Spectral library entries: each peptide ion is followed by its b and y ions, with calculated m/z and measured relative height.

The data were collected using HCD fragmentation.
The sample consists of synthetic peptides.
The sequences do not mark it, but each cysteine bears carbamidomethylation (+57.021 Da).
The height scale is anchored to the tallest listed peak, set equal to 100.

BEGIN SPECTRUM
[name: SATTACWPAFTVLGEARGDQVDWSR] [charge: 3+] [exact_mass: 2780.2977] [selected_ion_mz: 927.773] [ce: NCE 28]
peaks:
159.08 ... 8 b2
175.12 ... 4 y1
260.12 ... 8 b3
432.21 ... 6 b5
448.23 ... 14 y3
563.26 ... 3 y4
592.24 ... 5 b6
790.38 ... 6 y6
794.40 ... 4 y14^2
844.92 ... 4 y15^2
910.44 ... 10 b17^2
918.46 ... 7 y16^2
953.97 ... 8 y17^2
1002.50 ... 100 y18^2
1095.54 ... 32 y19^2
1167.54 ... 7 b22^2
1175.56 ... 27 y20^2
1211.07 ... 13 y21^2
1261.60 ... 8 y22^2
END SPECTRUM

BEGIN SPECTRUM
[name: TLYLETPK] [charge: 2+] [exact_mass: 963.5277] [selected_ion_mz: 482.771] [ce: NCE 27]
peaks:
147.11 ... 19 y1
215.14 ... 43 b2
244.17 ... 20 y2
345.21 ... 6 y3
375.71 ... 6 y6^2
378.20 ... 5 b3
474.26 ... 15 y4
587.34 ... 22 y5
750.40 ... 100 y6
END SPECTRUM

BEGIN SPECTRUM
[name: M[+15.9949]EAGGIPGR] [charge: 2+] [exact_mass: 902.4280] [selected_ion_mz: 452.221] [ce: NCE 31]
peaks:
175.12 ... 8 y1
232.14 ... 3 y2
277.09 ... 32 b2
329.19 ... 64 y3
348.12 ... 20 b3
442.28 ... 8 y4
462.17 ... 3 b5
499.30 ... 16 y5
556.32 ... 94 y6
627.36 ... 100 y7
756.40 ... 20 y8
END SPECTRUM

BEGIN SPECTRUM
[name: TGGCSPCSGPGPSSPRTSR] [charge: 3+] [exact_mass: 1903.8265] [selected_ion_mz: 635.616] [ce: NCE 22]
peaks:
216.10 ... 3 b3
308.68 ... 2 y5^2
352.20 ... 3 y6^2
376.13 ... 11 b4
444.24 ... 4 y8^2
463.16 ... 15 b5
472.75 ... 1 y9^2
521.28 ... 10 y10^2
549.79 ... 13 y11^2
593.30 ... 7 y12^2
673.32 ... 3 y13^2
721.84 ... 100 y14^2
765.36 ... 32 y15^2
807.28 ... 2 b8
845.38 ... 4 y16^2
864.30 ... 2 b9
873.89 ... 7 y17^2
902.40 ... 3 y18^2
END SPECTRUM

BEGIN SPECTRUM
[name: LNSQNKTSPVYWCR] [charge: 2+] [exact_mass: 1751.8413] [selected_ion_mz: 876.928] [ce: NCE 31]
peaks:
175.12 ... 10 y1
228.13 ... 21 b2
315.17 ... 11 b3
335.15 ... 16 y2
443.22 ... 6 b4
521.23 ... 26 y3
557.27 ... 8 b5
598.80 ... 6 y9^2
655.82 ... 5 y10^2
684.29 ... 27 y4
685.36 ... 5 b6
719.85 ... 6 y11^2
763.36 ... 38 y12^2
783.36 ... 4 y5
786.41 ... 15 b7
820.39 ... 23 y13^2
873.44 ... 11 b8
880.41 ... 72 y6
967.45 ... 76 y7
1068.49 ... 100 y8
1196.59 ... 29 y9
1232.63 ... 4 b11
1310.63 ... 33 y10
1418.71 ... 2 b12
1438.69 ... 4 y11
1525.72 ... 6 y12
1578.74 ... 1 b13
END SPECTRUM

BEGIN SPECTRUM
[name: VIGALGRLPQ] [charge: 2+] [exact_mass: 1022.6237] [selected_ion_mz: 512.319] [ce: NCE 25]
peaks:
147.08 ... 6 y1
213.16 ... 24 b2
244.13 ... 9 y2
270.18 ... 8 b3
341.22 ... 11 b4
342.21 ... 2 y6^2
357.21 ... 1 y3
390.76 ... 1 b8^2
406.24 ... 1 y8^2
454.30 ... 4 b5
462.78 ... 7 y9^2
513.31 ... 2 y4
570.34 ... 28 y5
667.42 ... 2 b7
683.42 ... 21 y6
754.46 ... 6 y7
780.51 ... 9 b8
811.48 ... 100 y8
924.56 ... 3 y9
END SPECTRUM

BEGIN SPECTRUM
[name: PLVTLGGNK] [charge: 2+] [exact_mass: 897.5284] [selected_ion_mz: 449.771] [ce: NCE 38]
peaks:
147.11 ... 29 y1
211.14 ... 100 b2
261.16 ... 24 y2
310.21 ... 11 b3
318.18 ... 23 y3
375.20 ... 73 y4
411.26 ... 5 b4
488.28 ... 40 y5
589.33 ... 61 y6
688.40 ... 57 y7
END SPECTRUM

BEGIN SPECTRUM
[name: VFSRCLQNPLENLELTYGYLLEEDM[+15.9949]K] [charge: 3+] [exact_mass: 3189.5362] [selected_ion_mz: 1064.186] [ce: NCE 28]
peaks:
294.15 ... 20 y2
409.18 ... 21 y3
503.25 ... 30 b8^2
538.22 ... 32 y4
551.78 ... 18 b9^2
667.26 ... 43 y5
672.84 ... 55 b11^2
729.86 ... 34 b12^2
763.39 ... 24 b6
780.34 ... 58 y6
786.40 ... 65 b13^2
850.92 ... 34 b14^2
891.45 ... 40 b7
893.43 ... 47 y7
988.46 ... 21 y16^2
1005.49 ... 90 b8
1113.51 ... 100 y9
1276.58 ... 47 y10
1344.67 ... 24 b11
1377.62 ... 44 y11
END SPECTRUM

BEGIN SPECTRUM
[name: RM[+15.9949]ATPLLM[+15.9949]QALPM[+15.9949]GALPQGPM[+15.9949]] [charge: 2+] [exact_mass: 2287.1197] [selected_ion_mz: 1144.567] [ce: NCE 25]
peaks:
263.11 ... 15 y2
320.13 ... 17 y3
476.23 ... 10 b4
545.24 ... 100 y5
658.32 ... 8 y6
786.38 ... 2 y8
799.45 ... 3 b7
815.91 ... 4 b15^2
872.45 ... 4 b16^2
985.01 ... 7 b18^2
1013.52 ... 6 b19^2
1030.47 ... 38 y10
1258.66 ... 40 b11
1630.81 ... 3 b15
1743.90 ... 23 b16
1969.01 ... 3 b18
END SPECTRUM

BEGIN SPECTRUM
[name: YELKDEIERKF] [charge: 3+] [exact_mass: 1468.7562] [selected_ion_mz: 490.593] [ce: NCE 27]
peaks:
166.09 ... 5 y1
225.64 ... 5 y3^2
290.17 ... 1 y4^2
293.11 ... 29 b2
294.18 ... 2 y2
325.16 ... 1 b5^2
346.71 ... 11 y5^2
389.68 ... 2 b6^2
406.20 ... 2 b3
411.23 ... 7 y6^2
446.23 ... 1 b7^2
450.28 ... 4 y3
468.74 ... 5 y7^2
532.79 ... 26 y8^2
534.29 ... 1 b4
579.32 ... 18 y4
588.80 ... 1 b9^2
589.33 ... 100 y9^2
649.32 ... 4 b5
652.85 ... 6 b10^2
653.85 ... 49 y10^2
692.41 ... 4 y5
778.36 ... 6 b6
821.45 ... 3 y6
891.45 ... 1 b7
936.48 ... 11 y7
1020.49 ... 1 b8
1064.57 ... 1 y8
END SPECTRUM

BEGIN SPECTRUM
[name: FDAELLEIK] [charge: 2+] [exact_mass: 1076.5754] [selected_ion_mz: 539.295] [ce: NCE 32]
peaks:
147.11 ... 16 y1
260.20 ... 37 y2
263.10 ... 100 b2
308.21 ... 1 y5^2
334.14 ... 17 b3
389.24 ... 17 y3
408.25 ... 1 y7^2
463.18 ... 5 b4
502.32 ... 21 y4
576.27 ... 2 b5
615.41 ... 27 y5
689.35 ... 1 b6
744.45 ... 17 y6
815.49 ... 53 y7
818.39 ... 1 b7
930.51 ... 34 y8
END SPECTRUM

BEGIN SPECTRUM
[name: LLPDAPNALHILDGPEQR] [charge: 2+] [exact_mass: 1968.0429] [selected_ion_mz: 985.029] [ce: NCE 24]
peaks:
175.12 ... 4 y1
227.18 ... 3 b2
303.18 ... 4 y2
510.29 ... 4 b5
586.29 ... 27 y5
701.32 ... 3 y6
730.39 ... 9 y13^2
765.90 ... 31 y14^2
792.43 ... 1 b8
814.41 ... 6 y7
871.94 ... 100 y16^2
905.51 ... 3 b9
927.49 ... 7 y8
928.49 ... 5 y17^2
1042.57 ... 3 b10
1064.55 ... 9 y9
1155.65 ... 3 b11
1177.63 ... 3 y10
1383.76 ... 13 b13
1459.77 ... 10 y13
1645.83 ... 2 y15
1666.88 ... 2 b16
1742.88 ... 3 y16
END SPECTRUM

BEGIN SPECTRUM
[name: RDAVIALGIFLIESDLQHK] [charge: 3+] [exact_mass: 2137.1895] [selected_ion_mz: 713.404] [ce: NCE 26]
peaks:
147.11 ... 11 y1
272.14 ... 1 b2
284.17 ... 22 y2
313.68 ... 7 b6^2
364.19 ... 3 y6^2
370.23 ... 9 b7^2
398.74 ... 34 b8^2
412.23 ... 8 y3
428.71 ... 6 y7^2
442.24 ... 4 b4
455.28 ... 75 b9^2
485.25 ... 29 y8^2
525.31 ... 17 y4
528.81 ... 100 b10^2
541.80 ... 23 y9^2
555.32 ... 10 b5
585.36 ... 59 b11^2
615.33 ... 39 y10^2
626.36 ... 21 b6
640.34 ... 17 y5
641.90 ... 19 b12^2
671.87 ... 5 y11^2
700.38 ... 7 y12^2
706.42 ... 9 b13^2
727.37 ... 62 y6
739.45 ... 21 b7
749.94 ... 1 b14^2
756.92 ... 3 y13^2
796.47 ... 82 b8
807.45 ... 7 b15^2
856.42 ... 99 y7
909.55 ... 88 b9
969.50 ... 93 y8
996.55 ... 12 b18^2
1056.62 ... 51 b10
1082.58 ... 37 y9
1169.70 ... 29 b11
1229.65 ... 30 y10
1282.79 ... 4 b12
1399.76 ... 4 y12
END SPECTRUM